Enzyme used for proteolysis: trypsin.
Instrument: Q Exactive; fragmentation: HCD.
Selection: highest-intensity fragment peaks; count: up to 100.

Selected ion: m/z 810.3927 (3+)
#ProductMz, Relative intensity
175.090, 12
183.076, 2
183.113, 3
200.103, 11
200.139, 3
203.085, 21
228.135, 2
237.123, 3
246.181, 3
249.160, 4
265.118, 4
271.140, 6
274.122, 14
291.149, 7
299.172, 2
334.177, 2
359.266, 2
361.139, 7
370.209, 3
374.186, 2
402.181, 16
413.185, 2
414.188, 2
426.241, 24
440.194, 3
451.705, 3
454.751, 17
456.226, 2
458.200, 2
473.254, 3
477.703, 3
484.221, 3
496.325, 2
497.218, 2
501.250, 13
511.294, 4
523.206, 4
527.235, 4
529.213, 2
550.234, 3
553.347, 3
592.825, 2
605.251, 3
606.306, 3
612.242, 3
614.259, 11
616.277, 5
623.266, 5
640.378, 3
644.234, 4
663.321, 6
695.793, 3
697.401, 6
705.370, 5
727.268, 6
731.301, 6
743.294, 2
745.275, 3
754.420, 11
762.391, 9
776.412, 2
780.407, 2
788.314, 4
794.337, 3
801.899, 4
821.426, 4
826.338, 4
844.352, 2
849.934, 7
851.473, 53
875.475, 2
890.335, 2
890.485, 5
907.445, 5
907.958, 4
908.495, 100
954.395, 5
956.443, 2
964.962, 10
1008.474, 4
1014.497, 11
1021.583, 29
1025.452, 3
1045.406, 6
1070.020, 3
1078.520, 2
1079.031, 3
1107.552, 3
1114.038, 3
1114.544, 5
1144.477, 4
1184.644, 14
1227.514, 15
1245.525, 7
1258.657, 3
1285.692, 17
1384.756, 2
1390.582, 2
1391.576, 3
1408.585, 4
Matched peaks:
175.090 a2
200.103 int. AQ
200.139 int. QV-CO
203.085 b2
228.135 int. QV
237.123 int. TY-CO
246.181 y2
265.118 int. TY
271.140 int. AAQ
274.122 b3
299.172 int. AQV
334.177 int. YIG
359.266 y3
370.209 int. AAQV
374.186 a4
402.181 b4
426.241 y9²⁺
454.751 y10²⁺
473.254 a5
484.221 b5-NH3
496.325 y4
501.250 b5
511.294 y11²⁺
553.347 y5
592.825 y12²⁺
616.277 b6
640.378 y6
697.401 y7
731.301 b7
754.420 y8
821.426 y16²⁺
849.934 y17²⁺
851.473 y9
890.485 y10-H2O
907.445 y18²⁺
908.495 y10
956.443 y19-NH3²⁺
964.962 y19²⁺
1014.497 y20²⁺
1021.583 y11
1045.406 b10
1070.020 y21-NH3²⁺
1078.520 y21²⁺
1079.031 y21²⁺ 13C
1114.038 y22²⁺
1114.544 y22²⁺ 13C
1144.477 b11
1184.644 y12
1227.514 b12-H2O
1245.525 b12
1285.692 y13
1384.756 y14
1390.582 b13-H2O
1391.576 b13-H2O 13C
1408.585 b13
What it could be:
  MAAQVDDGPC[Carbamidomethyl]VTYIGPGGSGHLVK (99%)
Modified residues: carbamidomethylation on C10 | Mass error: +2.0 ppm | Explained intensity: 76% | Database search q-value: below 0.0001